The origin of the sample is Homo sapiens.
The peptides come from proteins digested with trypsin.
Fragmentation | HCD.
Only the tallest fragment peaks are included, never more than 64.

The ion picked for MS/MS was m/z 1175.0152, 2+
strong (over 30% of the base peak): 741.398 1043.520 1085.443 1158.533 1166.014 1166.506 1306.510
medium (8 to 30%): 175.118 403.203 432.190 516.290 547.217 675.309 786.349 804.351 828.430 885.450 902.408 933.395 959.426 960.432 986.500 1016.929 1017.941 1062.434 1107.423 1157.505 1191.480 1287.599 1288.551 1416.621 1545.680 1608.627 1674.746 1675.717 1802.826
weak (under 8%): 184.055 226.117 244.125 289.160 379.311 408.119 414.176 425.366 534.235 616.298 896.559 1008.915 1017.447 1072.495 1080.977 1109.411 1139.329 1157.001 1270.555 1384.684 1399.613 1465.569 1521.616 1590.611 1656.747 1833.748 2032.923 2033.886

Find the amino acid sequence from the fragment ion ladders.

The neutral mass calculated from the precursor m/z 1175.0152 and charge 2+ is 2348.016 Da.

The y-ion series, read from the C-terminus, with a start of 19.018 (water plus a proton):
y1 175.118: +156.100 = R
y2 289.160: +114.042 = N
y3 403.203: +114.043 = N
y4 516.290: +113.087 = L/I
y6 741.398: +225.108 = possibly P + Q (order not shown)
y7 828.430: +87.032 = S
y8 885.450: +57.020 = G
y9 986.500: +101.050 = T
y10 1043.520: +57.020 = G
y11 1158.533: +115.013 = D
y13 1416.621: +258.088 = perhaps E + E
y14 1545.680: +129.059 = E
y16 1802.826: +257.146 = possibly E + K, or R + T (order not shown)
Step from the final y ion to the whole peptide (MH+): 546.20 = a gap of unknown composition

b ions, from the N-terminus, starting at a proton (1.007):
b? 432.190: +431.183 = a gap of unknown composition
b? 547.217: +115.027 = D
b? 675.309: +128.092 = K
b? 804.351: +129.042 = E
b? 933.395: +129.044 = E
b? 1062.434: +129.039 = E
b? 1191.480: +129.046 = E
b? 1306.510: +115.030 = D
b? 1521.616: +215.106 = possibly N + T, or Q + S (order not shown)
b? 1833.748: +312.132 = a gap of unknown composition

So far the sequence reads [gap 431.183]DKEEEEDGTGS[gap 225.108]LNNR, with masses in place of the unread parts. L stands for leucine or isoleucine, which have the same mass.

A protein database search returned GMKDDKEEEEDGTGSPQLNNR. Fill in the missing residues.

431.183 Da is GMKD, whose residues add up to 431.184.
225.108 Da is PQ, whose residues add up to 225.111.
Total: 2348.019 Da calculated, 2348.016 Da from the precursor.

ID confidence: 99%
Assigned peaks: {"y10": 1043.520, "p-NH3++": 1166.506, "y6": 741.398, "b11": 1306.510, "p-H2O++": 1166.014, "y11": 1158.533, "y8": 885.450, "y14": 1545.680, "b5": 547.217, "y12": 1287.599, "b6": 675.309, "y3": 403.203, "b4": 432.190, "b7": 804.351, "y13": 1416.621, "y16": 1802.826, "b15": 1608.627, "b7-H2O": 786.349, "b9": 1062.434, "b8": 933.395, "y7": 828.430, "y17++": 959.426, "b10": 1191.480, "y4": 516.290, "y18++": 1016.929, "y1": 175.118, "y9": 986.500, "b15-H2O": 1590.611, "y2": 289.160, "b14": 1521.616, "y13-NH3": 1399.613, "y19++": 1080.977, "y12-NH3": 1270.555, "b17": 1833.748, "internal PQ": 226.117, "b4-H2O": 414.176}